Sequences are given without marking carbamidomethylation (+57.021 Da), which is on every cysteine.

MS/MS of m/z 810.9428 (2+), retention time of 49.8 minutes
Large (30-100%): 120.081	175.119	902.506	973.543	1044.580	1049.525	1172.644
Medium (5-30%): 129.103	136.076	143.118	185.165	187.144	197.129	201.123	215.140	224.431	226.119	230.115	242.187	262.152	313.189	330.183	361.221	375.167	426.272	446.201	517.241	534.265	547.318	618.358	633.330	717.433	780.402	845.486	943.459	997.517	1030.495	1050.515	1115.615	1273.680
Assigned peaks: 120.081 immonium F, 175.119 y1, 201.123 b2, 230.115 internal TGA, 262.152 y2, 330.183 b3-H2O, 361.221 y3, 547.318 y5, 618.358 y6, 717.433 y7, 845.486 y8, 902.506 y9, 973.543 y10, 1044.580 y11, 1115.615 y12, 1172.644 y13, 1273.680 y14
Possible peptides: {"LSFTGAAAGQVASVVSR": 0.99}
Mods: none | Elemental formula: C70H117N21O23 | Monoisotopic mass: 1619.8631 Da | Share of listed intensity explained: 58% | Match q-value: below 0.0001 | Stretches of unproven order: L1-S2, S13-V14

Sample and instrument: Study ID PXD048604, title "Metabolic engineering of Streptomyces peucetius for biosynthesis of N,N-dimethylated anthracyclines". Sample from Streptomyces peucetius subsp. caesius. The protein sample was treated with trypsin for digestion. Instrument: Q Exactive HF; fragmentation: HCD.